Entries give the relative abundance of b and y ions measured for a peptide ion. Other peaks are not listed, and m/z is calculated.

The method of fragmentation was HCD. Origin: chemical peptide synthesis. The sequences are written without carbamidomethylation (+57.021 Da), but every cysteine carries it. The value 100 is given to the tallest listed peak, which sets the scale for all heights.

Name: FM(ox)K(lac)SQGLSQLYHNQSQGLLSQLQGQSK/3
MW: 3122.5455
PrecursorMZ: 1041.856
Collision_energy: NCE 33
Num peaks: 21
147.113 25 y(1)
181.605 35 y(3)^2+
234.145 29 y(2)
295.111 80 b(2)
362.203 21 y(3)
419.225 73 y(4)
495.227 84 b(3)
547.283 45 y(5)
660.367 52 y(6)
788.426 28 y(7)
875.458 100 y(8)
876.953 43 y(16)^2+
958.485 16 y(17)^2+
988.542 55 y(9)
1122.572 28 y(20)^2+
1158.648 54 y(11)
1207.625 39 y(22)^2+
1315.170 22 y(24)^2+
1415.228 22 y(25)^2+
1615.840 25 y(15)
1752.899 21 y(16)

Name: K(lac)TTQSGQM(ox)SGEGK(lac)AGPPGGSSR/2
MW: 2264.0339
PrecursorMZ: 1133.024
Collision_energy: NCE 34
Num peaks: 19
175.119 13 y(1)
262.151 11 y(2)
302.171 24 b(2)
403.219 11 b(3)
406.204 12 y(4)
463.226 11 y(5)
531.277 10 b(4)
560.279 29 y(6)
657.331 93 y(7)
714.353 100 y(8)
785.390 84 y(9)
985.506 14 y(10)
1042.528 60 y(11)
1171.570 16 y(12)
1228.592 35 y(13)
1315.624 41 y(14)
1462.659 15 y(15)
1590.718 13 y(16)
1734.771 17 y(18)

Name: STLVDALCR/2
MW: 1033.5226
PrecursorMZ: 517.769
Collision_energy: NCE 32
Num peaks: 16
175.119 23 y(1)
189.087 31 b(2)
260.139 1 y(4)^2+
302.171 19 b(3)
335.150 9 y(2)
401.239 4 b(4)
423.729 1 y(7)^2+
448.234 13 y(3)
516.266 1 b(5)
519.271 41 y(4)
587.304 1 b(6)
634.298 100 y(5)
700.388 1 b(7)
733.366 74 y(6)
846.450 33 y(7)
860.418 1 b(8)

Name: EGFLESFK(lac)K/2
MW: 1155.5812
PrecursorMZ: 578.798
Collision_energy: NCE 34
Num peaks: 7
147.113 100 y(1)
187.071 22 b(2)
334.140 24 b(3)
347.229 46 y(2)
581.329 41 y(4)
710.372 59 y(5)
823.456 29 y(6)

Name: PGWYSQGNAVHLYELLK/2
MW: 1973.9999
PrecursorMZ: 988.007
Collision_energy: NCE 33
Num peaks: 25
147.113 30 y(1)
155.081 32 b(2)
260.197 29 y(2)
341.161 100 b(3)
373.281 20 y(3)
502.324 15 y(4)
504.224 33 b(4)
591.256 14 b(5)
599.275 27 b(11)^2+
655.817 24 b(12)^2+
665.387 26 y(5)
737.349 11 b(13)^2+
778.471 18 y(6)
801.870 52 b(14)^2+
915.530 47 y(7)
961.416 16 b(9)
1014.598 13 y(8)
1060.485 12 b(10)
1085.635 16 y(9)
1197.544 21 b(11)
1256.700 43 y(11)
1310.628 20 b(12)
1384.758 11 y(12)
1471.790 56 y(13)
1634.854 22 y(14)

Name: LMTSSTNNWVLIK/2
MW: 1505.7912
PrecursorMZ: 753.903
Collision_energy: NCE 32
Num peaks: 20
147.113 83 y(1)
245.132 100 b(2)
260.197 70 y(2)
373.281 45 y(3)
433.212 1 b(4)
443.761 3 y(7)^2+
472.349 40 y(4)
494.285 2 y(8)^2+
621.291 1 b(6)
631.841 2 y(11)^2+
658.429 12 y(5)
772.472 21 y(6)
886.515 25 y(7)
987.562 61 y(8)
1074.594 24 y(9)
1134.525 2 b(10)
1161.626 52 y(10)
1247.609 1 b(11)
1262.674 64 y(11)
1393.714 4 y(12)

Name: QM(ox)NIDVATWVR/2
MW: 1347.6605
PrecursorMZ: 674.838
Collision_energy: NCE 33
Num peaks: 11
175.119 47 y(1)
274.187 6 y(2)
276.101 9 b(2)
390.144 4 b(3)
460.267 10 y(3)
561.314 17 y(4)
632.352 41 y(5)
731.420 37 y(6)
846.447 100 y(7)
959.531 16 y(8)
1073.574 46 y(9)

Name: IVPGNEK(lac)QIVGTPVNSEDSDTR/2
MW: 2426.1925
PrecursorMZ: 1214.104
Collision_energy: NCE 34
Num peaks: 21
175.119 10 y(1)
213.160 5 b(2)
276.167 75 y(2)
391.194 4 y(3)
478.226 28 y(4)
593.253 10 y(5)
722.295 4 y(6)
809.327 12 y(7)
810.436 4 b(7)
923.370 17 y(8)
938.494 33 b(8)
1051.578 8 b(9)
1108.027 12 y(20)^2+
1119.491 79 y(10)
1150.647 4 b(10)
1220.539 17 y(11)
1277.560 100 y(12)
1376.629 66 y(13)
1489.713 31 y(14)
1617.771 12 y(15)
1817.888 5 y(16)